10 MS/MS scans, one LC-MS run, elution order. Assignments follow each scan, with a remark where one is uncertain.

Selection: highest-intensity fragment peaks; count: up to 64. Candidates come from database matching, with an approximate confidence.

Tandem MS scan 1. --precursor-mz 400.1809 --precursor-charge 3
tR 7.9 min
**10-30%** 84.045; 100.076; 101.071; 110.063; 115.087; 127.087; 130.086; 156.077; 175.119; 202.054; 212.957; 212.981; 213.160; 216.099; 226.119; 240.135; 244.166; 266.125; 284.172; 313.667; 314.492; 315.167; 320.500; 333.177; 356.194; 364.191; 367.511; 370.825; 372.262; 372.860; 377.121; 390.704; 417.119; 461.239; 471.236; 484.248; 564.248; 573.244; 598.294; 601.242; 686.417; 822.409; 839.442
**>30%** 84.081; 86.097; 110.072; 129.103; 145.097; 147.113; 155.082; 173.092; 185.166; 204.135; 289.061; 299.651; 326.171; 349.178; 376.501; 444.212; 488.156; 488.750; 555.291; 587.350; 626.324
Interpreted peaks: 147.113 is y1 | 204.135 is y2 | 333.177 is y3 | 461.239 is y4 | 598.294 is y5 | 299.651 is y5++ | 356.194 is y6++ | 839.442 is y7 | 488.750 is y8++ | 326.171 is y8+++ | 564.248 is y9++ | 376.501 is y9+++ | 488.156 is b4 | 601.242 is b5 | 129.103 is y1-H2O | 130.086 is y1-NH3 | 315.167 is y3-H2O | 444.212 is y4-NH3 | 822.409 is y7-NH3 | 573.244 is a5 | 417.119 is int. C[+47.9847]HQ | 84.045 is imm E-H2O | 84.081 is imm K-NH3 | 86.097 is imm L/I | 101.071 is imm Q | 110.072 is imm H
Call: AC[+47.9847]HQLHQEGK (confidence 90%)
Formula: C47H75N17O18S
Monoisotopic mass: 1197.5197 Da
Bond coverage: 9 of 9
Observed mass: 1197.521 Da

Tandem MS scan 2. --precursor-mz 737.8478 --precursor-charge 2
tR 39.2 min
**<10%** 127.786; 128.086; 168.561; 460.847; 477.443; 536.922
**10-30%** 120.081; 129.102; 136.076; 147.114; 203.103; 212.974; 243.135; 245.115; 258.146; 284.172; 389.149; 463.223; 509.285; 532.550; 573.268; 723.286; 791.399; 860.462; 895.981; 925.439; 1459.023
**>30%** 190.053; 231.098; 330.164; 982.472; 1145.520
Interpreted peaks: 147.114 is y1 | 925.439 is y7 | 463.223 is y7++ | 982.472 is y8 | 1145.520 is y9 | 573.268 is y9++ | 231.098 is b2 | 330.164 is b3 | 129.102 is y1-H2O | 203.103 is a2 | 389.149 is int. P[+15.9949]M[+15.9949]Q | 136.076 is imm Y
Call: TEVYGP[+15.9949]M[+15.9949]QNYLK (confidence 35%)
Observed mass: 1473.681 Da

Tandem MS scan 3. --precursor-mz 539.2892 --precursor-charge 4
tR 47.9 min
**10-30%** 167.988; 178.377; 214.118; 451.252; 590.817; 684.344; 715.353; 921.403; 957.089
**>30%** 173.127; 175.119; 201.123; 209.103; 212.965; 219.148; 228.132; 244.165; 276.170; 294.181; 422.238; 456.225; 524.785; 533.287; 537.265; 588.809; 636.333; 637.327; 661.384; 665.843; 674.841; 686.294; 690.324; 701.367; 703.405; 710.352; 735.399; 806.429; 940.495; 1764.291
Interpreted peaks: 294.181 is y2 | 422.238 is y4 | 537.265 is y5 | 636.333 is y6 | 735.399 is y7 | 806.429 is y8 | 209.103 is b2 | 661.384 is b7 | 451.252 is b9++ | 524.785 is b10++ | 588.809 is b11++ | 674.841 is b13++ | 276.170 is y2-H2O | 665.843 is b13-H2O++ | 701.367 is b14-H2O++
Call: AHVGKPAPE[+14.0157]FQATAVVDGAFK (confidence 85%)
Formula: C99H152N26O28
Monoisotopic mass: 2153.1269 Da
Bond coverage: 11 of 20
Protein match: Peroxiredoxin-2 (PRDX2, Q9BGI3)
Protein's organism: Bos taurus
Observed mass: 2153.128 Da

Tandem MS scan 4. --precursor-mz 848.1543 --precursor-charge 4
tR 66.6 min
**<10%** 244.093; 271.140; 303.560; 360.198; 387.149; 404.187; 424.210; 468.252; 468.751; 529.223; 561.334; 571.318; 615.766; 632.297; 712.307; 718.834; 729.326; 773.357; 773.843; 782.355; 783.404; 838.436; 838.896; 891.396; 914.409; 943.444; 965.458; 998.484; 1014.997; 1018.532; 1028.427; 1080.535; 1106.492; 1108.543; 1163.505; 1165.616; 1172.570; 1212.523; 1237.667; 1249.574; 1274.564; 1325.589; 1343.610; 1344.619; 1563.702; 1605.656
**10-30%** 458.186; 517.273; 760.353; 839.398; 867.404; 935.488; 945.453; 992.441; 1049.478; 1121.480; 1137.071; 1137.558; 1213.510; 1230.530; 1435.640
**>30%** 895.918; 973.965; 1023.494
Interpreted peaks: 404.187 is y3 | 517.273 is y4 | 632.297 is y5 | 760.353 is y6 | 891.396 is y7 | 992.441 is y8 | 1121.480 is y9 | 1249.574 is y10 | 1435.640 is y12 | 1563.702 is y13 | 782.355 is y13++ | 838.896 is y14++ | 867.404 is y15++ | 895.918 is y16++ | 945.453 is y17++ | 973.965 is y18++ | 1023.494 is y19++ | 1108.543 is y21++ | 1137.071 is y22++ | 1172.570 is y23++ | 729.326 is b8 | 914.409 is b11 | 1230.530 is b15 | 1343.610 is b16 | 773.357 is y13-H2O++ | 773.843 is y13-NH3++ | 965.458 is y18-NH3++ | 712.307 is b8-NH3 | 1028.427 is b12-NH3 | 1212.523 is b15-H2O | 1213.510 is b15-NH3 | 1325.589 is b16-H2O | 244.093 is int. QD | 271.140 is int. GVGG | 458.186 is int. DLND | 839.398 is y14++ 13C | 1344.619 is b16 13C
Call: GGWGSGNLGAGMAGGLVGVGGIQGEKETMQDLNDR as its M+1 isotope (confidence 99%)
Formula: C140H226N44O50S2
Monoisotopic mass: 3387.5936 Da
Bond coverage: 22 of 34
Protein match: KRT18 protein (KRT18, A6H7D3)
Protein's organism: Bos taurus
Observed mass: 3388.588 Da (M+1 peak)

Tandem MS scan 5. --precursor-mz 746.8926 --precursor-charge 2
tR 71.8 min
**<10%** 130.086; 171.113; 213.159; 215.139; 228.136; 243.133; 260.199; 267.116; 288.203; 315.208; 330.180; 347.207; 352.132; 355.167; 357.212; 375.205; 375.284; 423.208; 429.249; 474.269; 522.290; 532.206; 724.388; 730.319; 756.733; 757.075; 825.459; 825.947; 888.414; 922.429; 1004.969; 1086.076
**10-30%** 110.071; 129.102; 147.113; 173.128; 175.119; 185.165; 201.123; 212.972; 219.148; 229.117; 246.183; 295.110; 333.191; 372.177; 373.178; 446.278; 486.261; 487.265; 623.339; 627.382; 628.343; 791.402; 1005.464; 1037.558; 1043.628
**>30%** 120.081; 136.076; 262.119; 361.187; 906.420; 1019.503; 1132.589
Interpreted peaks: 147.113 is y1 | 246.183 is y2 | 522.290 is y4 | 623.339 is y5 | 906.420 is y8 | 1019.503 is y9 | 1132.589 is y10 | 262.119 is b3 | 361.187 is b4 | 474.269 is b5 | 129.102 is y1-H2O | 130.086 is y1-NH3 | 357.212 is y3-H2O | 888.414 is y8-H2O | 333.191 is a4 | 446.278 is a5 | 185.165 is int. VL-CO | 201.123 is int. LD-CO | 213.159 is int. VL | 229.117 is int. LD | 120.081 is imm F
Call: GGFVLLDGE[-18.0106]TFEVK (confidence 55%); GGFVLLD[-18.0106]GETFEVK (confidence 30%)
Protein match: Methanethiol oxidase (SELENBP1, Q2KJ32)
Protein's organism: Bos taurus
Observed mass: 1491.771 Da

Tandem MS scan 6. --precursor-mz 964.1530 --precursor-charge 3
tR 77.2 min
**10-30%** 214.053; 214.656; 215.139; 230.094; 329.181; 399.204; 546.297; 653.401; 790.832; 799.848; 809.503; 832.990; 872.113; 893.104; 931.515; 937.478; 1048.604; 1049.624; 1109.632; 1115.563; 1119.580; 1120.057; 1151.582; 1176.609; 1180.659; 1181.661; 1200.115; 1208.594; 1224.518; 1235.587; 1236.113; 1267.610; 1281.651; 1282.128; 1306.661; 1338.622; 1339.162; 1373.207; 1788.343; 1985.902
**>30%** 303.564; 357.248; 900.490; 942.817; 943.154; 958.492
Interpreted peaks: 357.248 is y3 | 653.401 is y6 | 809.503 is y7 | 1109.632 is y9 | 1180.659 is y10 | 1115.563 is y19++ | 1281.651 is y22++ | 215.139 is b2 | 329.181 is b3 | 1224.518 is b11 | 1267.610 is b22++ | 958.492 is prec-NH3+++ | 1181.661 is y10 13C
Call: TLNFNAEGEPELLM[+15.9949]LANWRPAQPLK with a sodium ion in place of a proton (+21.982 Da); the site is not settled (confidence 40%)
Observed mass: 2889.437 Da

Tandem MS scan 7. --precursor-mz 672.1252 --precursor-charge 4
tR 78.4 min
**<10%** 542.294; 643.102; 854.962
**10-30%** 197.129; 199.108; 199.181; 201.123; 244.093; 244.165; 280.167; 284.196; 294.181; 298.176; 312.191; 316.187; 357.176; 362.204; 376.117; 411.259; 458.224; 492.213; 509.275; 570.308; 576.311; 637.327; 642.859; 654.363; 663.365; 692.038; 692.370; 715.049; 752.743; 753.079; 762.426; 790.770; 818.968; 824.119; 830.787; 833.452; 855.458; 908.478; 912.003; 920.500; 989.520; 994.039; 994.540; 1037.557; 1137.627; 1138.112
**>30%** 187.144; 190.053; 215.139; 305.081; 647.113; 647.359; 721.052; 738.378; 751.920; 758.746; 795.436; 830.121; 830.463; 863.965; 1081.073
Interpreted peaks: 989.520 is y9 | 751.920 is y13++ | 795.436 is y14++ | 863.965 is y15++ | 576.311 is y15+++ | 920.500 is y16++ | 994.039 is y17++ | 1037.557 is y18++ | 692.038 is y18+++ | 1081.073 is y19++ | 721.052 is y19+++ | 1137.627 is y20++ | 758.746 is y20+++ | 830.121 is y22+++ | 197.129 is b2 | 298.176 is b3 | 411.259 is b4 | 854.962 is y15-H2O++ | 855.458 is y15-NH3++ | 912.003 is y16-NH3++ | 280.167 is b3-H2O | 187.144 is int. TI-CO | 199.108 is int. PT | 201.123 is int. LS | 215.139 is int. TI | 294.181 is int. PTI-H2O | 312.191 is int. PTI | 692.370 is y18+++ 13C | 994.540 is y17++ 13C
Call: VPTILSSFLHSPFLRPSLTESSLR as its M+1 isotope (confidence 99%)
Formula: C123H198N32O35
Monoisotopic mass: 2683.4697 Da
Bond coverage: 11 of 23
Protein match: Glutathione hydrolase 5 proenzyme (GGT5, A0AAA9TEN6)
Protein's organism: Bos taurus
Observed mass: 2684.472 Da (M+1 peak)

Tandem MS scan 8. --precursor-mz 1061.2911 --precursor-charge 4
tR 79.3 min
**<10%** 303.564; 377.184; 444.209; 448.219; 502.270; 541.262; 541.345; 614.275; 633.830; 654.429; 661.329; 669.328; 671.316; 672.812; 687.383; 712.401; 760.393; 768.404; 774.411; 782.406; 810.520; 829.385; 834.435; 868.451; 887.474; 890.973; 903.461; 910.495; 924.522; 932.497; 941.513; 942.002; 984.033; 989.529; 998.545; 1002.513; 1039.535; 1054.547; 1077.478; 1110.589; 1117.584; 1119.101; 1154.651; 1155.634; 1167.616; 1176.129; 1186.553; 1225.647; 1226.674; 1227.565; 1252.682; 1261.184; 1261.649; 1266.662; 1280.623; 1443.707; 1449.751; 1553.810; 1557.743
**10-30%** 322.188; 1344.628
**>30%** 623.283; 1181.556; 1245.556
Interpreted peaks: 322.188 is y2 | 671.316 is y5 | 829.385 is y7 | 1077.478 is y9 | 1245.556 is y11 | 623.283 is y11++ | 1344.628 is y12 | 672.812 is y12++ | 1443.707 is y13 | 1557.743 is y14 | 444.209 is b4 | 541.262 is b5 | 669.328 is b6 | 782.406 is b7 | 910.495 is b8 | 1039.535 is b9 | 1167.616 is b11 | 1266.662 is b12 | 633.830 is b12++ | 1553.810 is b15 | 834.435 is b16++ | 890.973 is b17++ | 941.513 is b18++ | 1119.101 is b21++ | 1176.129 is b23++ | 1225.647 is b24++ | 1261.184 is b25++ | 1181.556 is y11-CH4SO | 1227.565 is y11-H2O | 614.275 is y11-H2O++ | 1280.623 is y12-CH4SO | 768.404 is b15-H2O++ | 932.497 is b18-H2O++ | 989.529 is b19-NH3++ | 1110.589 is b21-NH3++ | 1252.682 is b25-NH3++ | 377.184 is int. YNV | 448.219 is int. VAYN
Call: LQSDPQLKEGAVTSVNLTILEGGVAYNVVPATM[+15.9949]SASFDFR as its M+1 isotope (confidence 95%)
Formula: C187H298N48O62S
Monoisotopic mass: 4240.1362 Da
Bond coverage: 24 of 39
Protein match: N-acyl-aliphatic-L-amino acid amidohydrolase (ACY1, F1MR63)
Protein's organism: Bos taurus
Observed mass: 4241.135 Da (M+1 peak)

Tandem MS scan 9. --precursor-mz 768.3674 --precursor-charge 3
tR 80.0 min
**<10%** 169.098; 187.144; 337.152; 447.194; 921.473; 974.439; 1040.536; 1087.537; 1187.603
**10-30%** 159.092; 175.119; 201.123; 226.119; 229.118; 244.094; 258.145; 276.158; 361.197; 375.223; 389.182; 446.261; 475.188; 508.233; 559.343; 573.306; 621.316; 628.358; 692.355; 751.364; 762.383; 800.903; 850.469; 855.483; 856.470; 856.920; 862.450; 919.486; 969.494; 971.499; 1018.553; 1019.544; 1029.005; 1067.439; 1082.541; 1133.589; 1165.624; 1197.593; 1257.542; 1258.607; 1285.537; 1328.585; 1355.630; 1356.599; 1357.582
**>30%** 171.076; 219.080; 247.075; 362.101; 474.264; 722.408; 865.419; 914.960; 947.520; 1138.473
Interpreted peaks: 276.158 is y2 | 375.223 is y3 | 446.261 is y4 | 559.343 is y5 | 722.408 is y6 | 850.469 is y7 | 947.520 is y8 | 474.264 is y8++ | 1018.553 is y9 | 1165.624 is y10 | 751.364 is y13++ | 800.903 is y14++ | 865.419 is y15++ | 914.960 is y16++ | 971.499 is y17++ | 1029.005 is y18++ | 247.075 is b2 | 362.101 is b3 | 475.188 is b4 | 1067.439 is b9 | 1138.473 is b10 | 1285.537 is b11 | 258.145 is y2-H2O | 856.920 is y15-NH3++ | 219.080 is a2 | 447.194 is a4 | 1257.542 is a11 | 169.098 is int. AP | 201.123 is int. DL-CO | 226.119 is int. PQ | 229.118 is int. DL | 389.182 is int. PQY | 573.306 is int. PQYLA
Call: DMDLVEVNEAFAPQYLAVEK, carrying a sodium ion in place of a proton (+21.982 Da) at an undetermined site (confidence 90%)
Protein match: 3-ketoacyl-CoA thiolase, mitochondrial (ACAA2, Q3T0R7)
Protein's organism: Bos taurus
Observed mass: 2302.080 Da

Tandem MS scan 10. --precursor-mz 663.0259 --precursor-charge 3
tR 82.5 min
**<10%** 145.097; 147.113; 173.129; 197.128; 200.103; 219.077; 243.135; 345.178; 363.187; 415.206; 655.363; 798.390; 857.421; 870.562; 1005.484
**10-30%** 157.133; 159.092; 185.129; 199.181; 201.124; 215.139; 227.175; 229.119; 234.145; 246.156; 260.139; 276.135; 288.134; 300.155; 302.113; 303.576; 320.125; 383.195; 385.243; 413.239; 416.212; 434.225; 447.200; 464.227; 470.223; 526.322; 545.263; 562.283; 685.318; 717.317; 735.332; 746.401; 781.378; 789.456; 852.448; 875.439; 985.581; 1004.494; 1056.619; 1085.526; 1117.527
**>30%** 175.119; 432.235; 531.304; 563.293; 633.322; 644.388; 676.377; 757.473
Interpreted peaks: 175.119 is y1 | 246.156 is y2 | 432.235 is y3 | 531.304 is y4 | 644.388 is y5 | 757.473 is y6 | 870.562 is y7 | 985.581 is y8 | 1056.619 is y9 | 320.125 is b2 | 735.332 is b6 | 1117.527 is b10 | 415.206 is y3-NH3 | 302.113 is b2-H2O | 717.317 is b6-H2O | 300.155 is int. ADL | 383.195 is int. PVAD | 413.239 is int. ADLL | 416.212 is int. ITNS | 159.092 is imm W
Call: TW[+31.9898]ITNSPVADLLIVWAR (confidence 85%)
Formula: C92H143N23O26
Monoisotopic mass: 1986.0575 Da
Bond coverage: 11 of 16
Protein match: Glutaryl-CoA dehydrogenase, mitochondrial (GCDH, Q2KHZ9)
Protein's organism: Bos taurus
Observed mass: 1986.056 Da

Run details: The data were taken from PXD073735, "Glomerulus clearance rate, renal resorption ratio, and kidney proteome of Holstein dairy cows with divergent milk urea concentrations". Sample origin: Bos taurus. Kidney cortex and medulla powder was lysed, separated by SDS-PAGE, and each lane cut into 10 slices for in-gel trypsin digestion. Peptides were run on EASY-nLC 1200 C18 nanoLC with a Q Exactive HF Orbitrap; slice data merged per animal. Recorded for this sample: strain: German Holstein; material: kidney cortex and medulla; medium: total mixed ration, 15% crude protein. Cleavage enzyme: trypsin. Acquisition instrument: Q Exactive HF.